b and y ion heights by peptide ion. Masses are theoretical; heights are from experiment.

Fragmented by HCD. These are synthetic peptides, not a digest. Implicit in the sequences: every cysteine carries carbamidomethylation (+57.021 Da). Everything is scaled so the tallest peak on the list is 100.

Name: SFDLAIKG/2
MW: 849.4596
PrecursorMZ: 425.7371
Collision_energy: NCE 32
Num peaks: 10
204.134 100 y2
235.108 34 b2
317.218 28 y3
350.135 35 b3
388.255 24 y4
463.219 2 b4
501.340 19 y5
534.256 2 b5
616.366 39 y6
763.435 3 y7

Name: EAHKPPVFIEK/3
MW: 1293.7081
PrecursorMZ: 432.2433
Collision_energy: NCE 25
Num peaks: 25
147.113 51 y1
201.087 10 b2
268.658 7 y4²⁺
276.155 24 y2
282.150 3 b5²⁺
330.677 3 b6²⁺
338.146 12 b3
366.718 14 y6²⁺
380.211 11 b7²⁺
415.245 42 y7²⁺
453.745 10 b8²⁺
466.241 8 b4
479.292 33 y8²⁺
510.287 11 b9²⁺
536.308 100 y4
547.821 43 y9²⁺
563.294 3 b5
574.809 26 b10²⁺
583.340 7 y10²⁺
635.376 19 y5
732.429 17 y6
759.415 2 b7
829.482 37 y7
906.483 3 b8
957.577 2 y8

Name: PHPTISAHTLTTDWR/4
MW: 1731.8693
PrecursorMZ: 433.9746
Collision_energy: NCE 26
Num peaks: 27
175.119 7 y1
217.113 4 b4²⁺
235.119 79 b2
238.616 3 y3²⁺
289.140 4 y4²⁺
314.831 4 b9³⁺
317.171 1 b6²⁺
332.172 2 b3
361.198 100 y2
421.219 7 b8²⁺
433.219 27 b4
434.226 11 y11³⁺
471.743 16 b9²⁺
476.225 32 y3
515.259 7 y8²⁺
528.285 11 b10²⁺
546.303 2 b5
550.778 2 y9²⁺
577.273 22 y4
578.809 5 b11²⁺
594.294 19 y10²⁺
633.336 2 b6
650.836 3 y11²⁺
678.321 12 y5
704.373 2 b7
791.405 6 y6
892.452 8 y7

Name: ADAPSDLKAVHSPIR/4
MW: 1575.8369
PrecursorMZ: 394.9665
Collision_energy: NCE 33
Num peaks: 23
175.119 33 y1
187.071 58 b2
193.132 8 y3²⁺
258.108 4 b3
288.203 9 y2
305.177 27 y5²⁺
354.711 2 y6²⁺
385.256 56 y3
390.230 11 y7²⁺
440.586 37 y12³⁺
454.277 36 y8²⁺
468.249 2 b14³⁺
472.288 90 y4
510.819 38 y9²⁺
568.333 18 y10²⁺
609.347 85 y5
611.849 63 y11²⁺
660.375 16 y12²⁺
708.415 50 y6
779.452 100 y7
907.547 24 y8
1020.631 4 y9
1222.690 2 y11

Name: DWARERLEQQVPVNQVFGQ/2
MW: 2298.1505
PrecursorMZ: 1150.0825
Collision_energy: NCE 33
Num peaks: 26
147.076 11 y1
204.098 13 y2
302.114 4 b2
351.166 15 y3
450.235 5 y4
529.252 9 b4
578.293 3 y5
592.794 3 b9²⁺
656.823 6 b10²⁺
658.294 10 b5
706.357 6 b11²⁺
754.884 3 b12²⁺
804.418 8 b13²⁺
814.395 3 b6
861.440 10 b14²⁺
888.457 27 y8
925.469 16 b15²⁺
927.480 2 b7
964.011 1 y16²⁺
975.003 11 b16²⁺
987.526 3 y9
999.529 4 y17²⁺
1048.537 6 b17²⁺
1056.522 8 b8
1077.048 12 b18²⁺
1092.569 100 y18²⁺

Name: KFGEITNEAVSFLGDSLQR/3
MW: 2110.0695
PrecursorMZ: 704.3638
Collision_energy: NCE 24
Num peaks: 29
175.119 4 y1
303.178 4 y2
394.717 6 y7²⁺
416.262 2 y3
460.230 6 b8²⁺
462.235 2 b4
468.251 3 y8²⁺
495.748 8 b9²⁺
503.294 11 y4
511.767 3 y9²⁺
545.282 4 b10²⁺
575.319 3 b5
588.798 8 b11²⁺
618.321 14 y5
662.333 5 b12²⁺
675.342 100 y6
718.875 3 b13²⁺
747.385 1 b14²⁺
788.426 35 y7
790.409 3 b7
848.415 1 b16²⁺
919.452 6 b8
935.495 13 y8
990.489 18 b9
1022.527 24 y9
1089.557 11 b10
1121.595 4 y10
1176.589 7 b11
1323.658 10 b12

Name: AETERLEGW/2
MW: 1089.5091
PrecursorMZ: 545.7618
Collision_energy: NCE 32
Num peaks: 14
201.087 30 b2
205.097 26 y1
262.119 36 y2
302.135 2 b3
391.161 1 y3
445.722 2 y7²⁺
587.278 10 b5
660.346 11 y5
700.362 7 b6
789.389 16 y6
829.405 32 b7
886.427 20 b8
890.437 100 y7
1019.479 6 y8

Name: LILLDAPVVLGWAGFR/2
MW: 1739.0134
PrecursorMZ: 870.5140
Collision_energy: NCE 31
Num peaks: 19
175.119 5 y1
227.175 69 b2
340.259 39 b3
379.209 4 y3
450.246 6 y4
453.344 3 b4
551.314 6 y10²⁺
568.370 5 b5
636.325 3 y5
639.408 4 b6
693.347 24 y6
806.431 14 y7
905.499 12 y8
1004.568 5 y9
1101.620 100 y10
1172.657 29 y11
1287.684 43 y12
1400.769 17 y13
1513.853 8 y14